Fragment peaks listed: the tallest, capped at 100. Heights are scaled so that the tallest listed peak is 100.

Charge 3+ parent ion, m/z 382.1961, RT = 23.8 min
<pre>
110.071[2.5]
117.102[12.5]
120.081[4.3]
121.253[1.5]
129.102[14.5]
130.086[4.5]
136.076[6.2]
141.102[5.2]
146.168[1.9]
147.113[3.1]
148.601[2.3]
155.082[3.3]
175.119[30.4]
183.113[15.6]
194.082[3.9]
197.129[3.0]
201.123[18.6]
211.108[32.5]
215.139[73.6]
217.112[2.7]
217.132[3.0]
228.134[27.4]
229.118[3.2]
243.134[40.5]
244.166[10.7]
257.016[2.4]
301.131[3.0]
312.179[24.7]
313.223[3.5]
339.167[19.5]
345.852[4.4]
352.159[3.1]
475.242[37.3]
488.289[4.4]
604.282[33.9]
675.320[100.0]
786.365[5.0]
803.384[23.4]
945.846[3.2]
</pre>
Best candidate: IEVQAEYHR
ID confidence: 0.99
PTMs: none
Elemental formula: C50H77N15O16
Calculated monoisotopic mass: 1143.5673 Da
Precursor mass error: -0.7 ppm
Intensity explained: 78%
Species: Homo sapiens
Peak assignments: 175.119 = y1, 312.179 = y2, 475.242 = y3, 604.282 = y4, 675.320 = y5, 803.384 = y6, 243.134 = b2, 786.365 = y6-NH3, 215.139 = a2, 201.123 = EV-CO internal, 211.108 = EV-H2O internal, 228.134 = VQ internal, 229.118 = EV internal, 301.131 = YH internal, 110.071 = immonium H, 136.076 = immonium Y

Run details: Sample source (organism): Homo sapiens. Fragmentation = HCD.